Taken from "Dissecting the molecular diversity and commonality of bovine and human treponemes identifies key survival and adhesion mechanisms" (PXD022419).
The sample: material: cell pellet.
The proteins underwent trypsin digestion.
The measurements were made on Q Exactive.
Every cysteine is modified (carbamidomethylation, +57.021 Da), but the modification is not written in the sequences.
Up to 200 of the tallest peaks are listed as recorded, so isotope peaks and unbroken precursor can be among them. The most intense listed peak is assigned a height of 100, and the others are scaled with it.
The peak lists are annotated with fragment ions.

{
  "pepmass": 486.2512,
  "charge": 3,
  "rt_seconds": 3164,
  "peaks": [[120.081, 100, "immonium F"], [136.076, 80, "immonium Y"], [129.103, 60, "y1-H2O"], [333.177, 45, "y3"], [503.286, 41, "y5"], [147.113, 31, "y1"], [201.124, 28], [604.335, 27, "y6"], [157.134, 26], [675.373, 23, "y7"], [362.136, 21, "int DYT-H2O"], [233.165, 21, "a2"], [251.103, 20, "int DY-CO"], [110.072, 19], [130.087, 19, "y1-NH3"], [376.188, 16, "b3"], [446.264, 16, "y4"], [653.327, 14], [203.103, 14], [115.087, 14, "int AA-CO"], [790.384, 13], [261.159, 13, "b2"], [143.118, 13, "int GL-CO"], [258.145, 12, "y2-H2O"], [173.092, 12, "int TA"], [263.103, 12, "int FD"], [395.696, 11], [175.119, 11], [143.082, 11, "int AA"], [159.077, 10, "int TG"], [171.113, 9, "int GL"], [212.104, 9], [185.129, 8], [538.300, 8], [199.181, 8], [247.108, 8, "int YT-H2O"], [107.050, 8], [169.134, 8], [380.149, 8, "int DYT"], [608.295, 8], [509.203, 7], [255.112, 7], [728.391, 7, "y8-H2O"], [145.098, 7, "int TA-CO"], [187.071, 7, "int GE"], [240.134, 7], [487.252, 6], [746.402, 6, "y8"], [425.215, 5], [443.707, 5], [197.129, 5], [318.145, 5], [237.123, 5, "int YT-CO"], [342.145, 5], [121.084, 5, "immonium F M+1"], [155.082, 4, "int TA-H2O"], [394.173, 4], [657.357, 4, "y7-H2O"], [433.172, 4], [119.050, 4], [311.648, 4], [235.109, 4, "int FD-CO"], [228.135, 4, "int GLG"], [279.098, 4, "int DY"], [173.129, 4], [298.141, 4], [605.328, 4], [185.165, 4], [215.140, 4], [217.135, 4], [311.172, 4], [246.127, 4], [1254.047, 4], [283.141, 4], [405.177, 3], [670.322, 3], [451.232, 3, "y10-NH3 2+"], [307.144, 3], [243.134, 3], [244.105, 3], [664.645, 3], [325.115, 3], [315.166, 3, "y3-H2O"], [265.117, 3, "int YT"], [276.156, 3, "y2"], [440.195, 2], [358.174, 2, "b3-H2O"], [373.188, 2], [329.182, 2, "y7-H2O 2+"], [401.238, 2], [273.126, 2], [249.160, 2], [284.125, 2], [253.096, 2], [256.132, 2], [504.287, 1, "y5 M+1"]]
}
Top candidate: IFDYTAAATGLGEK, probability 99%
Calculated mass: 1455.7246 Da; Precursor error: +4.9 ppm; Bonds covered: 10 of 13; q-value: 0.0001